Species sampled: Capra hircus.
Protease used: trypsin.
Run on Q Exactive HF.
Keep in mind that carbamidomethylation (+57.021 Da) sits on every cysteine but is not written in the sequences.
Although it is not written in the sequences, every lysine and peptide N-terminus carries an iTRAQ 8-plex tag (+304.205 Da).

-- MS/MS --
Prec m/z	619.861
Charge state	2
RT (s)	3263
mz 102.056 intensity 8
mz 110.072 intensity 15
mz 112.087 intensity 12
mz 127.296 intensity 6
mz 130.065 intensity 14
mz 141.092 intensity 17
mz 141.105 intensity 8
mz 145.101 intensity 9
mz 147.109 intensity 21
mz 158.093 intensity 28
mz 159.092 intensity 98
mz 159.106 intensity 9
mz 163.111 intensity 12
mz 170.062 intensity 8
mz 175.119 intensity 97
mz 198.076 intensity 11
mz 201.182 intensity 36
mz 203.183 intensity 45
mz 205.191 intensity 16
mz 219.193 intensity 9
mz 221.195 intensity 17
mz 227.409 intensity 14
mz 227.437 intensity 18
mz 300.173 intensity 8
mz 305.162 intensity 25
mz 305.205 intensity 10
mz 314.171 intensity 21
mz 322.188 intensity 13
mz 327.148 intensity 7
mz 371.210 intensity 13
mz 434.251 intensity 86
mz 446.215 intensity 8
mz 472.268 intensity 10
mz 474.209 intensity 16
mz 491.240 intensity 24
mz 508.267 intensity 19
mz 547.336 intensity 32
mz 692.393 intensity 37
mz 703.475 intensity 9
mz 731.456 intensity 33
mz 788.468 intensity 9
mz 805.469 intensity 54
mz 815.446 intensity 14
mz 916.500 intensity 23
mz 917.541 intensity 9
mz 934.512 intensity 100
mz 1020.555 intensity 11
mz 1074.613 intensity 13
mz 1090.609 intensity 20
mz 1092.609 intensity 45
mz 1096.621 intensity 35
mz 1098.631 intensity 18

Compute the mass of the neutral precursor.
Evaluating 2 × (m/z − 1.00728) gives 1237.707 Da.

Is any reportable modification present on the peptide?
No, there is none to report.

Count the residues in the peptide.
A total of 7 residues.

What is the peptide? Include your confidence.
EIALWFR 0.95

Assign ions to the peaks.
Imm-E 102.056
Imm-R-NH3 112.087
y1-NH3 158.093
Imm-W 159.092
y1 175.119
internal LW 300.173
y2-NH3 305.162
y2 322.188
internal ALW 371.210
b1 434.251
y3-NH3 491.240
y3 508.267
b2 547.336
y5 692.393
b4 731.456
y6 805.469
b5 917.541

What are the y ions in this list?
y1, y2, y3, y5 and y6.

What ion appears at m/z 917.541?
m/z 917.541 = b5; the first 5 residues (EIALW), charge 1+.